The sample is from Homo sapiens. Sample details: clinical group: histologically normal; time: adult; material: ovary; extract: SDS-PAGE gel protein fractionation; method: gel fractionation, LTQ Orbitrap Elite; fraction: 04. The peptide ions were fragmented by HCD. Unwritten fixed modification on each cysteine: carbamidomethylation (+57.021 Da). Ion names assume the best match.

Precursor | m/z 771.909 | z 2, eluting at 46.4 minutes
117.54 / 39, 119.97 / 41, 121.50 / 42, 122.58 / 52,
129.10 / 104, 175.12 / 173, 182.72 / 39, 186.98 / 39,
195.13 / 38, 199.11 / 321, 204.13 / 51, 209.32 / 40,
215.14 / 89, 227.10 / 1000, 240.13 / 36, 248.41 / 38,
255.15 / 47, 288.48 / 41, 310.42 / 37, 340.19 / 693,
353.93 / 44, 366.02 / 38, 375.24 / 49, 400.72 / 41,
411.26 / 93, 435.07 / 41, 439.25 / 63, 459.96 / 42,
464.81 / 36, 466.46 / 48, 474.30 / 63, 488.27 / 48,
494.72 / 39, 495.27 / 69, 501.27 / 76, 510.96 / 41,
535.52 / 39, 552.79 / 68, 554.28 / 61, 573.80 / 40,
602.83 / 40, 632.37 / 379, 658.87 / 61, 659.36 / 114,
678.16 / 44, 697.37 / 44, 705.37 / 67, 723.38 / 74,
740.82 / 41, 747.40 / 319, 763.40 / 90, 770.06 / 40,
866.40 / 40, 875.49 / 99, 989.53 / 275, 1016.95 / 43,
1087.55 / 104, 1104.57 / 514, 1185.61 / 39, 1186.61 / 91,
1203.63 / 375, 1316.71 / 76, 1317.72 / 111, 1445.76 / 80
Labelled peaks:
mz,ion
175.12,y(1)
375.24,y(3)
474.30,y(4)
632.37,y(6)
747.40,y(7)
875.49,y(8)
989.53,y(9)
495.27,y(9)(2+)
1104.57,y(10)
552.79,y(10)(2+)
1203.63,y(11)
1316.71,y(12)
658.87,y(12)(2+)
1445.76,y(13)
723.38,y(13)(2+)
227.10,b(2)
340.19,b(3)
439.25,b(4)
554.28,b(5)
1087.55,y(10)-NH3
1185.61,y(11)-H2O
1186.61,y(11)-NH3
199.11,a(2)
411.26,a(4)
763.40,parent-NH3(2+)
1317.72,y(12) 13C
Peptide call: PEIVDNKDGTVTVR
P(correct): 99%
Modified residues: none
Elemental formula: C65H111N19O24
Share of listed intensity explained: 75%
Species: Homo sapiens